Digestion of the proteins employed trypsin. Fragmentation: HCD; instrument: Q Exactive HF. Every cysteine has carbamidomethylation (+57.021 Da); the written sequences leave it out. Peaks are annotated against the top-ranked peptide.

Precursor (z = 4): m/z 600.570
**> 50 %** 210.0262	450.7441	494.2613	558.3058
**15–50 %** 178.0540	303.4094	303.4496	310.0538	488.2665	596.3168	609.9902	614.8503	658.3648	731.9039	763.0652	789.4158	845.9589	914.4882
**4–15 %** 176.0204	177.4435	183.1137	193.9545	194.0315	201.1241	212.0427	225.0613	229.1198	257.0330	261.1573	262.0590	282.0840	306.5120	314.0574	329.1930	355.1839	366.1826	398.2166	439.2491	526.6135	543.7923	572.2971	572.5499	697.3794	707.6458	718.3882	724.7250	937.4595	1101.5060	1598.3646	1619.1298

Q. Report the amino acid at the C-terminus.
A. Arginine, R.

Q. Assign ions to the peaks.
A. 329.1930 y3 +PGR; 450.7441 y9++; 494.2613 y10++ +S; 558.3058 y11++ +K; 614.8503 y12++ +L; 658.3648 y13++ +S; 439.2491 y13+++; 731.9039 y14++ +F; 488.2665 y14+++; 789.4158 y15++ +D; 526.6135 y15+++; 845.9589 y16++ +I; 914.4882 y17++ +H; 609.9902 y17+++; 229.1198 b2 +LD; 572.2971 b5 +SQK; 355.1839 b6++ +H; 937.4595 b8 +ID; 201.1241 a2; 596.3168 p-NH3++++

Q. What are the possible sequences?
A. LDSQKHIDFSLKSPFGGGRPGR, secure, 99%

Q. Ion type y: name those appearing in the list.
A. y3, y9, y10, y11, y12, y13, y14, y15, y16 and y17.

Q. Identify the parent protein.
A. Small ribosomal subunit protein uS4 (Dvir\GJ13353, B4LI64), residues 152 to 173.